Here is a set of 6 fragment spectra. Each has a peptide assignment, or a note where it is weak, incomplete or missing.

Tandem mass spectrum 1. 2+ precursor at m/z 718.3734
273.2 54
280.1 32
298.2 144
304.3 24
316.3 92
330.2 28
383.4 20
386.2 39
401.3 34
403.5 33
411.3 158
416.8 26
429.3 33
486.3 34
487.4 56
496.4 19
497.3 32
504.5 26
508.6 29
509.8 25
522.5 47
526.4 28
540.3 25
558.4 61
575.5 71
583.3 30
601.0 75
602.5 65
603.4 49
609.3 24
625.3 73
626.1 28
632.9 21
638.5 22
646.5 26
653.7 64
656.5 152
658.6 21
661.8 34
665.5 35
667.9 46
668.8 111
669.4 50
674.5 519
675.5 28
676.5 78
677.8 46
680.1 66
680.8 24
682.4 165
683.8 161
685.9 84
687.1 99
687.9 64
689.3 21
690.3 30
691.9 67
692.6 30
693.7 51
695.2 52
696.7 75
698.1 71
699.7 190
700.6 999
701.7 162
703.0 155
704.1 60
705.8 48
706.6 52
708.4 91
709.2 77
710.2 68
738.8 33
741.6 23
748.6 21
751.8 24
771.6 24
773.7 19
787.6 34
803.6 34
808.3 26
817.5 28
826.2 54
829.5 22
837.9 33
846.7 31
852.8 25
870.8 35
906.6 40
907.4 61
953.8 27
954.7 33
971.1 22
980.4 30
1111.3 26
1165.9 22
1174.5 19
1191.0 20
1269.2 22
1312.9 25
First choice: no reliable match
Measured neutral mass: 1434.732 Da

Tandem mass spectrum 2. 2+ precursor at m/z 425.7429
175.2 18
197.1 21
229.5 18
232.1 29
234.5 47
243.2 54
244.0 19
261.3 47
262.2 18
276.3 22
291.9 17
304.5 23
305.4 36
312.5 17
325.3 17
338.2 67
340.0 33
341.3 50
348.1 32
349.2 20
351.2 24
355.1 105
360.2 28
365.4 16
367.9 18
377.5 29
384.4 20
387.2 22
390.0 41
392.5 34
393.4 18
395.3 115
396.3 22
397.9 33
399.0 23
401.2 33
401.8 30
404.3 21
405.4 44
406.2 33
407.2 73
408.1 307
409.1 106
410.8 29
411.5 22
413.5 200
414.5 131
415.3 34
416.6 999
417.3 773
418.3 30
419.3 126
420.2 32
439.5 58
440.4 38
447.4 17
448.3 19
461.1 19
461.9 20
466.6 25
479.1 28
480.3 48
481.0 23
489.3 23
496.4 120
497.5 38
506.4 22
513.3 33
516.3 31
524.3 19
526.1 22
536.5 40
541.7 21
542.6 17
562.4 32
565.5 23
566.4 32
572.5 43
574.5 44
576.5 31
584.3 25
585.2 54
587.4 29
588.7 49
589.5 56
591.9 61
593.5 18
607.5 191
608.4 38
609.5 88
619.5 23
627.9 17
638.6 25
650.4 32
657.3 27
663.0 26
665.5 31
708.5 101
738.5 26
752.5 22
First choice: QILTYGR - 0.30
Measured neutral mass: 849.471 Da
Ions assigned: b_3 at 355.1, y_3 at 395.3, y_3 M+1 at 396.3, prec-H2O^2 at 416.6, y_4 at 496.4, y_4 M+1 at 497.5, y_5 at 609.5, b_5 at 619.5

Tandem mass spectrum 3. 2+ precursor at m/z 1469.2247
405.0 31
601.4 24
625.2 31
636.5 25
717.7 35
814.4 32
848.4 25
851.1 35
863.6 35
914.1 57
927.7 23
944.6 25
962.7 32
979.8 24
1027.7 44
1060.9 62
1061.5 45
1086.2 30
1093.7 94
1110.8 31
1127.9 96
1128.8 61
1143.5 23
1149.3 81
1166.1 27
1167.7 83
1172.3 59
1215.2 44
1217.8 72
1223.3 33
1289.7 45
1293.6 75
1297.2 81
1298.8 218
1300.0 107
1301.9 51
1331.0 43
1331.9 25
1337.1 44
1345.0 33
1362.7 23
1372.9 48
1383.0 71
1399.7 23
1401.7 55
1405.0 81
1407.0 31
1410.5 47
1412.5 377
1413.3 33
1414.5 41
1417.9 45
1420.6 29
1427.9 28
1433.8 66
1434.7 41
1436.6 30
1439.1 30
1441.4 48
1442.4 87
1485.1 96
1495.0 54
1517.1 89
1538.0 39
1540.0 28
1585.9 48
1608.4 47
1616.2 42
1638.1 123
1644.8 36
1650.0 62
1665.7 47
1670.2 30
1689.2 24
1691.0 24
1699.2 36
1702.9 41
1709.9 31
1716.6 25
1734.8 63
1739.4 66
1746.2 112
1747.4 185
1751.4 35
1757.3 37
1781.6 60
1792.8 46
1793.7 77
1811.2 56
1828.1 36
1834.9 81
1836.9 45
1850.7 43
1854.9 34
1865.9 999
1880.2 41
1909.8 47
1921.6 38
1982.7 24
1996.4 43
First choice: unknown
Measured neutral mass: 2936.435 Da

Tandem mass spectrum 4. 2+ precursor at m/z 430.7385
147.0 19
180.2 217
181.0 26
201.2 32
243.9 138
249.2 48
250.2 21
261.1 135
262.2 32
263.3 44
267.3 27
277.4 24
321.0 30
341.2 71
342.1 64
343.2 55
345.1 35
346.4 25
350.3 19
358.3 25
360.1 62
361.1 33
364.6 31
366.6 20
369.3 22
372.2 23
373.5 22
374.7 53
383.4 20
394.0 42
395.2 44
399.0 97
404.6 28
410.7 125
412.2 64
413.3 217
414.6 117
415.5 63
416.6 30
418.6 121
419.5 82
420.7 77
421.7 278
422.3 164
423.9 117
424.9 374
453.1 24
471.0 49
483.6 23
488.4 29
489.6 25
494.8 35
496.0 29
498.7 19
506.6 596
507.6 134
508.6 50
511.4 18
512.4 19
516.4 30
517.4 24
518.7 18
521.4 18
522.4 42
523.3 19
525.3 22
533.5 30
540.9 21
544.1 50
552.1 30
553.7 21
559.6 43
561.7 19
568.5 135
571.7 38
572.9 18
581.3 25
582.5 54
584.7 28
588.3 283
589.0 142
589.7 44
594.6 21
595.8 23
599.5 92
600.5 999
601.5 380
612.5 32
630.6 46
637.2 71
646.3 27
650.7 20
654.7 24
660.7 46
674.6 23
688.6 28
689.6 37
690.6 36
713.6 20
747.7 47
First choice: no confident match
Measured neutral mass: 859.462 Da

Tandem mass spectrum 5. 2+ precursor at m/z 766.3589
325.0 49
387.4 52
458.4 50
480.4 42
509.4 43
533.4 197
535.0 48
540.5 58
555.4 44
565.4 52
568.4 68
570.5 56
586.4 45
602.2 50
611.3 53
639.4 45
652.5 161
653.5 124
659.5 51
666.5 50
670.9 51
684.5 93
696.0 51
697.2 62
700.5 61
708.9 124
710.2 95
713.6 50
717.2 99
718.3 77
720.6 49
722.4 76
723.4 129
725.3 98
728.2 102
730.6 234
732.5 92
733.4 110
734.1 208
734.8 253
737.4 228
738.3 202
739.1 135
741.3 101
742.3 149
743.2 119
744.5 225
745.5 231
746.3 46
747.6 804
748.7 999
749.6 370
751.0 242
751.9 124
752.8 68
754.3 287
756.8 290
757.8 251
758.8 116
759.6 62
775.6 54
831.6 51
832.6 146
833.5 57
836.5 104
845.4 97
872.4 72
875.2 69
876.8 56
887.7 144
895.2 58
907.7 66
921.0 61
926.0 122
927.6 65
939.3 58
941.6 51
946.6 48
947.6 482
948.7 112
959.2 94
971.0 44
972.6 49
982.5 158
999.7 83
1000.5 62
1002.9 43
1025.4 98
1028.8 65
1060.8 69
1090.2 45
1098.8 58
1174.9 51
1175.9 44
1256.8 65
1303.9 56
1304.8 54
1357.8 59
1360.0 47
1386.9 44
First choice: VEENLDGEIQEEK - 0.85
Modified residues: none
Calculated mass: 1530.7049 Da
Measured neutral mass: 1530.703 Da
Ions assigned: y_3-H2O at 387.4, y_4 at 533.4, b_5-NH3 at 568.4, y_11^2 at 652.5, b_6 at 700.5, y_12^2 at 717.2, y_6 at 775.6, y_7 at 832.6, y_7 M+1 at 833.5, y_8 at 947.6, y_8 M+1 at 948.7, b_9-NH3 at 982.5, b_9 at 999.7, y_9 at 1060.8, b_11 at 1256.8, y_11 at 1303.9, y_11 M+1 at 1304.8

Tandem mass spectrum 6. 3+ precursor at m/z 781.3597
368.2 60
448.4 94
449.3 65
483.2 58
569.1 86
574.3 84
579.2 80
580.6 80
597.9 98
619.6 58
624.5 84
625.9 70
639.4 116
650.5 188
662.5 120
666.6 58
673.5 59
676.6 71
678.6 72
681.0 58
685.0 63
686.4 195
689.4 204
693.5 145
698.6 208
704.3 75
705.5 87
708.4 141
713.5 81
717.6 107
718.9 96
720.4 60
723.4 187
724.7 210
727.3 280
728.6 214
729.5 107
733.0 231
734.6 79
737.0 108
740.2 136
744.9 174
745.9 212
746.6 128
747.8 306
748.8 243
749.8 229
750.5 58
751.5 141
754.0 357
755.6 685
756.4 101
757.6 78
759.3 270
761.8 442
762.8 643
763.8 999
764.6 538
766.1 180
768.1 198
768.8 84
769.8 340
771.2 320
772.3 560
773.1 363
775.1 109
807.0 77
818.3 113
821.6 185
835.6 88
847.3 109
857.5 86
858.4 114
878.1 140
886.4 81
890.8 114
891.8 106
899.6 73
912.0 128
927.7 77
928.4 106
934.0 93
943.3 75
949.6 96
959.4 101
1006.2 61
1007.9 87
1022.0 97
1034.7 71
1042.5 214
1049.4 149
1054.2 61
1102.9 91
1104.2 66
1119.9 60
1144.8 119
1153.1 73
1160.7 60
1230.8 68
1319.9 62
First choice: no reliable match
Measured neutral mass: 2341.057 Da

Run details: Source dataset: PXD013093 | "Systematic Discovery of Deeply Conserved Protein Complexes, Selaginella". Material from Selaginella moellendorffii was analysed. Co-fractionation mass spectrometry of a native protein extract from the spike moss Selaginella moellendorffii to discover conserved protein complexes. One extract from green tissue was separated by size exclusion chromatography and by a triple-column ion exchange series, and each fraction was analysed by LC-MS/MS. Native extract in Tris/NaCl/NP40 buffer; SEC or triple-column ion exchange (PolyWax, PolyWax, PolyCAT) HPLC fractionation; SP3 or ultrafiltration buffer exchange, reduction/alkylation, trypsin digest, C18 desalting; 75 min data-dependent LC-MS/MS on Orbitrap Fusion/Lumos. Protease: trypsin. Instrument | Orbitrap Fusion Lumos. Low-resolution MS/MS; allow 0.5 m/z on fragment masses.